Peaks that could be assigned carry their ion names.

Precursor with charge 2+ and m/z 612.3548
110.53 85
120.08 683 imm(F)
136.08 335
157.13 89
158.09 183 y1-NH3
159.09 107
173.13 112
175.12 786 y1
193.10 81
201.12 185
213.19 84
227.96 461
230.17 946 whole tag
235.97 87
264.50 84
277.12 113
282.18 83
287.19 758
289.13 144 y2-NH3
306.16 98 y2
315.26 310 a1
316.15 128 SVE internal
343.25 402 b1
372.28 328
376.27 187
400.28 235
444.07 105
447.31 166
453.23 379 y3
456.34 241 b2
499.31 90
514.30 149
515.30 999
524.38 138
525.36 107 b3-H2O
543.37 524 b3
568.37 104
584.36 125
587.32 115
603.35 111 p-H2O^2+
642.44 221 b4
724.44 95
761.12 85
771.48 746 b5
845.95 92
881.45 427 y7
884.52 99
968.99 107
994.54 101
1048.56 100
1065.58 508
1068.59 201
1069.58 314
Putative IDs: {"(+229.16)-ILSVEFMR": "very high"}
Modifications: a TMT 6/10/11-plex tag on the N-terminus | Molecular formula: C53[13C]4H95N12[15N]O14S | Monoisotopic mass: 1222.6947 Da | Precursor mass error: +0.3 ppm | Bond coverage: 7 of 7 | Protein: DNA replication licensing factor Mcm3 (Mcm3, Q9XYU1) | Residues: 556-563 | Species: Drosophila melanogaster | Observed mass: 1222.695 Da

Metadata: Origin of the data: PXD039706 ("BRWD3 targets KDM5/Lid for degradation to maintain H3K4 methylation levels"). Taxonomy: Drosophila melanogaster. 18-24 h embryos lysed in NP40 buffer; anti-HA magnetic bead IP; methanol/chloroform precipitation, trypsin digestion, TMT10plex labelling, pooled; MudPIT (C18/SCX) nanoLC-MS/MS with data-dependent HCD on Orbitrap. The sample: material: embryos; time: 18-24 h after egg laying; extract: anti-HA immunoprecipitation; mixed conditions: BRWD3-HA IP and Oregon-R control IP, 3 replicates each. The sample was digested using trypsin. Instrument: Orbitrap Fusion, HCD.